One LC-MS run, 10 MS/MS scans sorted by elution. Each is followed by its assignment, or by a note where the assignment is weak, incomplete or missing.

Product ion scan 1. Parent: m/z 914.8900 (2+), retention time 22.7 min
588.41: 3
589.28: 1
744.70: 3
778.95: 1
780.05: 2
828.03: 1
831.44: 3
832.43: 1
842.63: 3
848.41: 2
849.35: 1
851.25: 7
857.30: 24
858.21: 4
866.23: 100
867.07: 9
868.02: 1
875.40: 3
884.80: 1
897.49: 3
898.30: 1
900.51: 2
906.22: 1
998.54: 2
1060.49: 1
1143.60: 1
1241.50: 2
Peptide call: SSS(ph)RAEANDQDAIQEK
Est. probability: 70%
Other contenders: S(ph)SSRAEANDQDAIQEK (confidence 10%); SS(ph)SRAEANDQDAIQEK (confidence 5%)
Positional isomers that this scan does not fully resolve.
Annotation under the best match:
588.41: y5
589.28: y5 iso1
744.70: y13++
831.44: y7
832.43: y7 iso1
866.23: precursor-H3PO4++
900.51: b9-H3PO4
1143.60: b11-H3PO4
1241.50: b11

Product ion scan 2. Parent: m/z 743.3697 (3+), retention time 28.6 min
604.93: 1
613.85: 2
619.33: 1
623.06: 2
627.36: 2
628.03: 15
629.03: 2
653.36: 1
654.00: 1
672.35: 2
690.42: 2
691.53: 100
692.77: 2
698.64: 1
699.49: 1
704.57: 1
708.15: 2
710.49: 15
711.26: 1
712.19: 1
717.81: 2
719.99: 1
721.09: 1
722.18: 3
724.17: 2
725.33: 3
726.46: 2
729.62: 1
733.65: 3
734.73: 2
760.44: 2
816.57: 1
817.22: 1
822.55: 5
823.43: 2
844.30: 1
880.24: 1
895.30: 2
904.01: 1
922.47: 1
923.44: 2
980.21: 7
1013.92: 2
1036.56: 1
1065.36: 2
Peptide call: no confident match

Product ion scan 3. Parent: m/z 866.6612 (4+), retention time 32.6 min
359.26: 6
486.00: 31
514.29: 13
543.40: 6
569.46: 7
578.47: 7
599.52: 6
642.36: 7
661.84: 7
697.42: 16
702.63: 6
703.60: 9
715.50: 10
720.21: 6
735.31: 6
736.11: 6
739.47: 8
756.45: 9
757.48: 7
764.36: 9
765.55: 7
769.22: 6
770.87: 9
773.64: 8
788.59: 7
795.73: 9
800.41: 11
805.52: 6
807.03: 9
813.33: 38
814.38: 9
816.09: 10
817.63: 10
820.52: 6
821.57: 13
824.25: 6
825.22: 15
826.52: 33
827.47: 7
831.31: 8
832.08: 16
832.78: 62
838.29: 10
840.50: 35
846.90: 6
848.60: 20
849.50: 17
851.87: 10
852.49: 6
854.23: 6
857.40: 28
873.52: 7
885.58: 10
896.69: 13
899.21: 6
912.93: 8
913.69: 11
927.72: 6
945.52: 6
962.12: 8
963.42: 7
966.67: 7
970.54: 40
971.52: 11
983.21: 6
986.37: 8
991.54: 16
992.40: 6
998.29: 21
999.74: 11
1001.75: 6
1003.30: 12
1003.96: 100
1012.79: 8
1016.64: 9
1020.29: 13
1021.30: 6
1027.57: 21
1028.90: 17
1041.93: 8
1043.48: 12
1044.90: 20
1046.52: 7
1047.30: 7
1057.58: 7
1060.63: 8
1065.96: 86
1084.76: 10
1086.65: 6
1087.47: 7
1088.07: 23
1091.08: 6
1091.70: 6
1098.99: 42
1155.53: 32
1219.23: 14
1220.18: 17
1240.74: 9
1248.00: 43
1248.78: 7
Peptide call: GLVGEP(ox)GPAGSKGESGNKGEP(ox)GSVGAQGPP(ox)GPSGEEGK
Est. probability: 45%
Other contenders: GLVGEP(ox)GPAGSKGESGNKGEP(ox)GSVGAQGP(ox)PGPSGEEGK (confidence 15%)
Positional isomers that this scan does not fully resolve.
Annotation under the best match:
486.00: y10++
514.29: y11++
569.46: b6
800.41: y26+++
813.33: b27+++
848.60: b19++
873.52: y9
913.69: y20++
970.54: y10
971.52: y10 iso1
998.29: b22++
1003.96: y33+++
1027.57: y11
1044.90: b35+++
1065.96: y35+++
1091.08: b24++
1098.99: y36+++
1155.53: y12
1219.23: b27++
1248.00: b28++

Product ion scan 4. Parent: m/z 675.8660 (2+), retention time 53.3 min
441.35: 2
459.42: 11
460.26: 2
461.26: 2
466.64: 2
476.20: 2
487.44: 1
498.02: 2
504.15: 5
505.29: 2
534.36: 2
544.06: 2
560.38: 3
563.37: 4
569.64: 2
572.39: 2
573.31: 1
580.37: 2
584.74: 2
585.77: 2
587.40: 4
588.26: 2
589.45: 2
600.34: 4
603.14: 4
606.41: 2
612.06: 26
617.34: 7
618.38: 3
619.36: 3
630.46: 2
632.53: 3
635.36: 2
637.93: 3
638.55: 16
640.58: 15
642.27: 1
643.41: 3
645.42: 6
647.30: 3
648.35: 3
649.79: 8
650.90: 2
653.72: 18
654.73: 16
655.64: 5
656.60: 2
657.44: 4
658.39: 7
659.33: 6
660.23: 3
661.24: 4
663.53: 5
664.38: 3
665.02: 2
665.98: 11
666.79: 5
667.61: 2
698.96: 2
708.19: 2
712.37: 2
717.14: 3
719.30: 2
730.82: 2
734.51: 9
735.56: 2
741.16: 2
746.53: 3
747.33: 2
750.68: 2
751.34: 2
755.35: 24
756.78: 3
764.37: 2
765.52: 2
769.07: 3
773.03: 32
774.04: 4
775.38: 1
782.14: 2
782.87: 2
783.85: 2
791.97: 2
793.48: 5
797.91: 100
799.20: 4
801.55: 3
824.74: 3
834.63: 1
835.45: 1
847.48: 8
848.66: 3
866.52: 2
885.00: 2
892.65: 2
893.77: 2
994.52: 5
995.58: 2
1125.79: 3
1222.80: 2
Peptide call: (cam)-APMFIFKPQSK
Est. probability: 85%
Formula: C64H99N15O15S; Share of listed intensity explained: 18%
Annotation:
459.42: y4
460.26: y4 iso1
476.20: a4
504.15: b4
505.29: b4 iso1
587.40: y5
588.26: y5 iso1
612.06: y10++
617.34: b5
618.38: b5 iso1
734.51: y6
735.56: y6 iso1
764.37: b6
847.48: y7
848.66: y7 iso1
994.52: y8
995.58: y8 iso1

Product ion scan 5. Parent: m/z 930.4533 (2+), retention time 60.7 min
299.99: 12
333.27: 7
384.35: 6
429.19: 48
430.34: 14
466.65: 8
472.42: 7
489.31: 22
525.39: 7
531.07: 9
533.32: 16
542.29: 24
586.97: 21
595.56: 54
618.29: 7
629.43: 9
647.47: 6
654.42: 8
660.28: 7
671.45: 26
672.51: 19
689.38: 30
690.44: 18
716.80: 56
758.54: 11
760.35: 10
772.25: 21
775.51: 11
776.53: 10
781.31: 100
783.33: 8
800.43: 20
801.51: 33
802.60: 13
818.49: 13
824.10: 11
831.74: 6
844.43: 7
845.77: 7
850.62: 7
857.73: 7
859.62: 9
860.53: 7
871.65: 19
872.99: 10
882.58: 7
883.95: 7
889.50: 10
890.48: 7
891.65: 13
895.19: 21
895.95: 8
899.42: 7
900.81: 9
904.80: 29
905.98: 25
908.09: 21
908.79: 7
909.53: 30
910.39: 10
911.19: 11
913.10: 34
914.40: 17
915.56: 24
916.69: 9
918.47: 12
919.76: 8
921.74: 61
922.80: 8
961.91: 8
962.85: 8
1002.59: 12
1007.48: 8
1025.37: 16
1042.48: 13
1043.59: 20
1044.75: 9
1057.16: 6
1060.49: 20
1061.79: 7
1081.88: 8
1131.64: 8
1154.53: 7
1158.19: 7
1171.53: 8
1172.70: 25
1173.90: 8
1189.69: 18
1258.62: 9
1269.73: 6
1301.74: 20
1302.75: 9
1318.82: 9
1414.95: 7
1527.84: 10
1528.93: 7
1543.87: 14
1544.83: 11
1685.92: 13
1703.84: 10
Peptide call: (cam)-IEELEEEIEAERASR
Est. probability: 55%
Other contenders: IE(cam)ELEEEIEAERASR (confidence 15%)
Positional isomers that this scan does not fully resolve.
Annotation under the best match:
333.27: y3
429.19: b3
430.34: b3 iso1
472.42: y4-NH3
489.31: y4
531.07: y9++
542.29: b4
595.56: y10++
618.29: y5
671.45: b5 or y6-H2O
689.38: y6
690.44: y6 iso1
716.80: y12++
781.31: y13++
783.33: b6-NH3
800.43: b6 or y7-H2O
818.49: y7
921.74: precursor-H2O++
1042.48: b8
1060.49: y9
1154.53: b9-NH3
1171.53: b9
1189.69: y10
1527.84: b12
1528.93: b12 iso1
1685.92: b14

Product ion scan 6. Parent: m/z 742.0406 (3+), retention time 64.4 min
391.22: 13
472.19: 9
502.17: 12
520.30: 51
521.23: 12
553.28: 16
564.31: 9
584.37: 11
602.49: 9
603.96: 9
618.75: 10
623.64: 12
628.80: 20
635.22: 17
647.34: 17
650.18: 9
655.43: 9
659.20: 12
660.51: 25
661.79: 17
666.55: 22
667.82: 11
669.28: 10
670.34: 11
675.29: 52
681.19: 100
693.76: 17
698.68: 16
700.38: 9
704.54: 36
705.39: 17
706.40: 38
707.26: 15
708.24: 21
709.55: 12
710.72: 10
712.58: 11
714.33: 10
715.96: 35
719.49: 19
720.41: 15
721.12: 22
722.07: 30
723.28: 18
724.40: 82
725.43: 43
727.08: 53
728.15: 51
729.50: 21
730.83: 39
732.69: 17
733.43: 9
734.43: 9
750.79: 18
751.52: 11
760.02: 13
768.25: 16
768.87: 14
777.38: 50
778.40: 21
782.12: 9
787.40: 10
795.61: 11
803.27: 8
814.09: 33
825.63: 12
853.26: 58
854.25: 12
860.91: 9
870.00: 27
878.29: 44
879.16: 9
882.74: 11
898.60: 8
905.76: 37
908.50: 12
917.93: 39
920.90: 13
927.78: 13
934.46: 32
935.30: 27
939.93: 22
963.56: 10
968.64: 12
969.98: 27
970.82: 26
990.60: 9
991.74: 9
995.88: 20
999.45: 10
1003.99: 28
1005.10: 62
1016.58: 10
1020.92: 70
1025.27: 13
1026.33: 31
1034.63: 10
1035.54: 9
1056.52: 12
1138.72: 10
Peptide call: LATALQKLEEAEKAADESER + a sodium ion in place of a proton (+21.982 Da) (site open)
Est. probability: 90%
Annotation:
391.22: y3
520.30: y4
521.23: y4 iso1
553.28: y10++
628.80: y11++
635.22: y5
660.51: b12++
704.54: y19+++
706.40: y6
707.26: y6 iso1
724.40: b13++
760.02: b14++
777.38: y7
778.40: y7 iso1
795.61: b15++
814.09: y14++
853.26: b16++
878.29: y15++
917.93: b17++
934.46: y16++
968.64: b9
1020.92: y18++
1034.63: y9

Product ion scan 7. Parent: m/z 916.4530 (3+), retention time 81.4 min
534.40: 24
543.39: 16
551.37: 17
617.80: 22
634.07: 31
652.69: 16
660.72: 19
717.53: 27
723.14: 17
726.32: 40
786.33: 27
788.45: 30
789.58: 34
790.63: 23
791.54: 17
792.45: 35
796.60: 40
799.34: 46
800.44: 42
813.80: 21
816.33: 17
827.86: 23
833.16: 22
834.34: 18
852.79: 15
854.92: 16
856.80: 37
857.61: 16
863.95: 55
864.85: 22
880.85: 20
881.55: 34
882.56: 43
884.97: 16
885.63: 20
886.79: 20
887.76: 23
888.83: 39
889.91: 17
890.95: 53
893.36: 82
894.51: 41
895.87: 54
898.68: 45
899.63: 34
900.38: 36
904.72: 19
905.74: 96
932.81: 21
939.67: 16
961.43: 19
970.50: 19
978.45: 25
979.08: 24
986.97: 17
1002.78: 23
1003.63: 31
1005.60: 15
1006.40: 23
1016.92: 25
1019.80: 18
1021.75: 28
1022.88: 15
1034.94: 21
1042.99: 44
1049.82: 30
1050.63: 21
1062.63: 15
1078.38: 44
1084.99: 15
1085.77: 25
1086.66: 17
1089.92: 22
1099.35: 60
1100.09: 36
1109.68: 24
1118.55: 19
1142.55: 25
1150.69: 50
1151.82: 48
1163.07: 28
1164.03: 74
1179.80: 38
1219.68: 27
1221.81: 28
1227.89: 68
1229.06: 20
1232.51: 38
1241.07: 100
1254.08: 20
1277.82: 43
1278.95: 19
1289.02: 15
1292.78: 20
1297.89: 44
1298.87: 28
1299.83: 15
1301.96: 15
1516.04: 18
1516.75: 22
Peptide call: K(cam)RIEGGSSNVFSMFEQTQIQEFK
Est. probability: 30%
Other contenders: (cam)-KRIEGGSSNVFSMFEQTQIQEFK (confidence 20%); KRIE(cam)GGSSNVFSMFEQTQIQEFK (confidence 15%)
Positional isomers that this scan does not fully resolve.
Annotation under the best match:
543.39: b10++
551.37: y4
660.72: b12++
726.32: b13++
792.45: y6
799.34: b14++
854.92: y22+++ or b15-H2O++
863.95: b15++
881.55: y14++
893.36: y7
894.51: y7 iso1
978.45: b17++
1042.99: b18++
1085.77: b10
1086.66: b10 iso1
1099.35: b19++
1150.69: y9
1163.07: b20++
1227.89: b21++
1232.51: b11
1297.89: y10
1298.87: y10 iso1

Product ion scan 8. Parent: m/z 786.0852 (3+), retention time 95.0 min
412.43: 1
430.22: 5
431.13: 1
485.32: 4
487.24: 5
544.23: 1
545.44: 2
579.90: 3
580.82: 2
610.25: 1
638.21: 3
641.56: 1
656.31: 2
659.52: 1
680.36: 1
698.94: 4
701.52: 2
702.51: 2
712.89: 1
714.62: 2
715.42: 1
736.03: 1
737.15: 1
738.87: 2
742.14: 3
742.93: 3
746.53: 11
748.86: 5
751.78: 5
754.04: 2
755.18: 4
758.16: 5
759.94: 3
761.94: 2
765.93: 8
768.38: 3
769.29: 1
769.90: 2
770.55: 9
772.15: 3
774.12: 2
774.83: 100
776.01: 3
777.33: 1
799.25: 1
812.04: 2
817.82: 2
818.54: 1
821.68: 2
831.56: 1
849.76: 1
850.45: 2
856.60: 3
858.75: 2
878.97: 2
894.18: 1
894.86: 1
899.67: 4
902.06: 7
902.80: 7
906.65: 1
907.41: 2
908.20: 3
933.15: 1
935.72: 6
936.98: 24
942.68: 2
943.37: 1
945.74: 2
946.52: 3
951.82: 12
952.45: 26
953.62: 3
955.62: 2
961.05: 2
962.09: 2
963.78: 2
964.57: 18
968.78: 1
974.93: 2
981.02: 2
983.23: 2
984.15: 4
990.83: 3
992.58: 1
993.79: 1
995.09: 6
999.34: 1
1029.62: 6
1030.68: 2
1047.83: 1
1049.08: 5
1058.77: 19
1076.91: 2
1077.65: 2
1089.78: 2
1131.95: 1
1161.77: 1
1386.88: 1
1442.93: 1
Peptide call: LKGADPEDVITGAFKVLDPE(cam)GK
Est. probability: 40%
Other contenders: LKGADPEDVITGAFKVLD(cam)PEGK (confidence 15%); LKGADPEDVITGAFK(cam)VLDPEGK (confidence 10%); LKGADPEDVITGAFKVLDPEGK(cam) (confidence 5%)
Positional isomers that this scan does not fully resolve.
Annotation under the best match:
485.32: b5
487.24: y4
765.93: y14++
772.15: b15++
935.72: b18++
936.98: y17++
984.15: b19++
1029.62: y19++

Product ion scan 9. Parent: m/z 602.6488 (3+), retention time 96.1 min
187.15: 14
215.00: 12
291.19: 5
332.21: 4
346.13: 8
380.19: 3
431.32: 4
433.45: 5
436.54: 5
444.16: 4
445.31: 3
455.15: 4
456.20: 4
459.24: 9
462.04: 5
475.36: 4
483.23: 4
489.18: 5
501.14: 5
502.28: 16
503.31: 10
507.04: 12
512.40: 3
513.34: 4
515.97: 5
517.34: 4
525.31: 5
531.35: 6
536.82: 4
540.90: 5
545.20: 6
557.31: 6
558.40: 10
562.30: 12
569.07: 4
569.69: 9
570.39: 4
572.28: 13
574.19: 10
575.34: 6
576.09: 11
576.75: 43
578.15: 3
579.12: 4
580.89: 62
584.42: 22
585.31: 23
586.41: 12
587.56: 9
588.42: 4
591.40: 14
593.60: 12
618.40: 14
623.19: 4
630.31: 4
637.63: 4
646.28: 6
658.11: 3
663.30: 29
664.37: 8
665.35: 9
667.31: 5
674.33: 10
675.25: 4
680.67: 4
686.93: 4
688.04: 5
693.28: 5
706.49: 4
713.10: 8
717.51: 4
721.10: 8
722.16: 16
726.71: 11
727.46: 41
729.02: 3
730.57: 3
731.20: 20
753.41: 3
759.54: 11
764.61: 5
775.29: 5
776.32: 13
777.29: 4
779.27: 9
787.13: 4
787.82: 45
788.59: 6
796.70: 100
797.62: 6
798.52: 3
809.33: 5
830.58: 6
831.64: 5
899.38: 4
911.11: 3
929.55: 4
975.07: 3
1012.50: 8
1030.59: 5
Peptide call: DVMLEELSLLTN(deam)RGSK
Est. probability: 90%
Formula: C76H132N20O28S; Share of listed intensity explained: 32%
Annotation:
187.15: a2
215.00: b2
291.19: y3
346.13: b3
459.24: b4 or b8++
562.30: y5
572.28: b10++
663.30: y6
664.37: y6 iso1
665.35: y12-H2O++
674.33: y12++
731.20: y13++
776.32: y7
777.29: y7 iso1
787.82: y14-H2O++ or y14-NH3++
796.70: y14++
1030.59: b9

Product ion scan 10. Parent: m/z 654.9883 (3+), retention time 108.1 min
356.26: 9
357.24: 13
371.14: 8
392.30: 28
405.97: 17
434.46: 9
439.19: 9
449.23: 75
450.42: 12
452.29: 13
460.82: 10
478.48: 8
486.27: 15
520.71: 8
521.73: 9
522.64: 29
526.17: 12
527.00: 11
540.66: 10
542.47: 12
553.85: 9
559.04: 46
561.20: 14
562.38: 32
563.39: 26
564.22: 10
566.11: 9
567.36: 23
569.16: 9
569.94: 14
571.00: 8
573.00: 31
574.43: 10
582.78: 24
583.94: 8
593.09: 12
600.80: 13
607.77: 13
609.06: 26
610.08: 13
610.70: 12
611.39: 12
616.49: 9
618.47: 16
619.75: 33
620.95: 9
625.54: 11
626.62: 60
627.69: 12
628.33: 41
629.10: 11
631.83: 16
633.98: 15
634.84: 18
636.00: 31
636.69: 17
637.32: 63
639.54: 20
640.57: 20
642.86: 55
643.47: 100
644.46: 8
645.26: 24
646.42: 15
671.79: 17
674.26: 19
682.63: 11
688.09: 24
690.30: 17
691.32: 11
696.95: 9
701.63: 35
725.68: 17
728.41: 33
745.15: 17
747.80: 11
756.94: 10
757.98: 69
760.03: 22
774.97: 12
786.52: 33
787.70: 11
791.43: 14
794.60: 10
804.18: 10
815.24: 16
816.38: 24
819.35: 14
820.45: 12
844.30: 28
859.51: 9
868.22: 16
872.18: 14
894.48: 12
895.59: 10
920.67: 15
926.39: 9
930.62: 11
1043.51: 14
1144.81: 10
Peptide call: N(deam)LQEEISDLTEQLGSTGK
Est. probability: 70%
Other contenders: NLQ(deam)EEISDLTEQLGSTGK (confidence 30%)
Positional isomers that this scan does not fully resolve.
Annotation under the best match:
357.24: b3
392.30: y4
449.23: y5
450.42: y5 iso1
460.82: y9++
486.27: b4
562.38: y6
573.00: b10++
618.47: y12++
628.33: b11-H2O++
637.32: b11++
690.30: y7
701.63: b12++
728.41: b6
757.98: b13++
786.52: b14++
804.18: y15++
819.35: y8
868.22: y16++
1043.51: b9

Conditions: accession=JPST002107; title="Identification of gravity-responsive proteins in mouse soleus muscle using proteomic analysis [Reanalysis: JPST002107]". Material from Mus musculus was analysed. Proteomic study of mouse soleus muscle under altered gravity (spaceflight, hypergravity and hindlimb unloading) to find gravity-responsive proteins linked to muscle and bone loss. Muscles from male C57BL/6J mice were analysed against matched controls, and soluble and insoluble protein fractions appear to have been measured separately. Conditions of this sample: strain: C57BL/6J; material: soleus muscle; treatment: hypergravity. Digest: trypsin. Measured on LTQ Orbitrap Elite. Fragments were measured at unit resolution, so match them within 0.5 m/z.